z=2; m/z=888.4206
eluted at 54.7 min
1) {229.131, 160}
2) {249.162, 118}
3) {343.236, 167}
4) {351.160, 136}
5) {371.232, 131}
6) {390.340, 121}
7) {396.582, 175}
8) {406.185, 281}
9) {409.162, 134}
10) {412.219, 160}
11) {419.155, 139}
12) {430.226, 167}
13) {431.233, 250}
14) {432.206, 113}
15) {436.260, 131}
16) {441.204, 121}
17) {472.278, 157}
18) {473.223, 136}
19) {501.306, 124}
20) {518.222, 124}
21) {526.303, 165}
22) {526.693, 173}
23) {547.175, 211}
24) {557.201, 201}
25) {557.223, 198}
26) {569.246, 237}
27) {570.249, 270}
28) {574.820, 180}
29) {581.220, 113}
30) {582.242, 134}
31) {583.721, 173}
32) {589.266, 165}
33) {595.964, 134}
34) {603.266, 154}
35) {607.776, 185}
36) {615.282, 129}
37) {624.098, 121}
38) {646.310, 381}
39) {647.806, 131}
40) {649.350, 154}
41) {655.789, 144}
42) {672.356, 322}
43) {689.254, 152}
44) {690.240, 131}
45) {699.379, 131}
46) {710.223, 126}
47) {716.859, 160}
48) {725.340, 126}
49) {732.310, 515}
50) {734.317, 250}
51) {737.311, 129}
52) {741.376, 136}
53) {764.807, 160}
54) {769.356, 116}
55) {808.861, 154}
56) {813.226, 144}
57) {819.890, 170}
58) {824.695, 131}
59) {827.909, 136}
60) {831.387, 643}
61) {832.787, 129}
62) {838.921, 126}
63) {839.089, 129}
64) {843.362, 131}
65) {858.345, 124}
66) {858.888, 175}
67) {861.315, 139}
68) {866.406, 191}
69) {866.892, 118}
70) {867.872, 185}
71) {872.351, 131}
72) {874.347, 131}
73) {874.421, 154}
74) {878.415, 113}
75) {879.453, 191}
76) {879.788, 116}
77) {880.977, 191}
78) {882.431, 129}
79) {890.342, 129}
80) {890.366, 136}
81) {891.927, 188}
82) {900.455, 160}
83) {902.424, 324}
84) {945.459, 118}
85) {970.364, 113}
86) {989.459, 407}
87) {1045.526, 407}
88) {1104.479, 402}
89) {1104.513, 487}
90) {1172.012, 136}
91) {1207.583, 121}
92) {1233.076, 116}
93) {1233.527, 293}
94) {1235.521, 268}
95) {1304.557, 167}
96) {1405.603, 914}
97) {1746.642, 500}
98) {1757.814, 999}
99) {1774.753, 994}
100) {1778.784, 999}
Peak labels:
406.185,y3 +C[+57.0215]AR
569.246,y4 +Y
732.310,y5 +Y
831.387,y6 +V
902.424,y7 +A
989.459,y8 +S
1104.479,y9 +D
1233.527,y10 +E
1304.557,y11 +A
1405.603,y12 +T
371.232,b4
472.278,b5 +T
672.356,b7 +AE
874.421,b9 +DS
945.459,b10 +A
1207.583,b12 +VY
229.131,y2-NH3
343.236,a4
Ranking:
  LSGLTAEDSAVYYC[+57.0215]AR (99%)
Chemical formula: C76H118N20O27S

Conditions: The sample was digested using trypsin. The experiment used timsTOF Pro as its mass spectrometer.